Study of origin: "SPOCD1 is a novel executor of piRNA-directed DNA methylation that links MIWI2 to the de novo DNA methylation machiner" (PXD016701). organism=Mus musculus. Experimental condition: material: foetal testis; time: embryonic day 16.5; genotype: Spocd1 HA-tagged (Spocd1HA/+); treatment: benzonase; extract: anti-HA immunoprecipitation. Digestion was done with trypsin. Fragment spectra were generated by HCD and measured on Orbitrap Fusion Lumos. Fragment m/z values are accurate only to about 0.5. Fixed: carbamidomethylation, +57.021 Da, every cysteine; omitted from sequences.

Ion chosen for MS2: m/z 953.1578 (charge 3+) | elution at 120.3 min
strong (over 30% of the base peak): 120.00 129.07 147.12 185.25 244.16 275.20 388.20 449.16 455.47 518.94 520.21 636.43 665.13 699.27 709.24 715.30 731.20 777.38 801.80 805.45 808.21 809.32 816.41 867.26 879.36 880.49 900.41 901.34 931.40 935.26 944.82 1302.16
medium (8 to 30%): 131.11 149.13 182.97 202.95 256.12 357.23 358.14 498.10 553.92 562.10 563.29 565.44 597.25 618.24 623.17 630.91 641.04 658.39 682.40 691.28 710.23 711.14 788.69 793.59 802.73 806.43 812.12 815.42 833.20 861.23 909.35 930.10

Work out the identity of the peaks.
mz,ion
120.00,imm(F)
129.07,y1-18
131.11,a2
147.12,y1
244.16,y4^2+
256.12,b3
275.20,y2
388.20,y3
565.44,y10^2+
658.39,y12^2+ or y18-18^3+
715.30,b14^2+ or y13^2+
788.69,y14^2+
816.41,y7
867.26,b9
931.40,y8
1302.16,y24^2+

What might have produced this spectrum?
TGPPGEEAQVTSQFIADVVDNSQVIKK
Match probability: 0.99

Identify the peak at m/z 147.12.
At m/z 147.12 the ion is y1, which denotes the last residue (K), charge 1+.

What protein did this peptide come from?
Exosome complex component RRP43 (Exosc8, Q9D753), residues 95 to 121.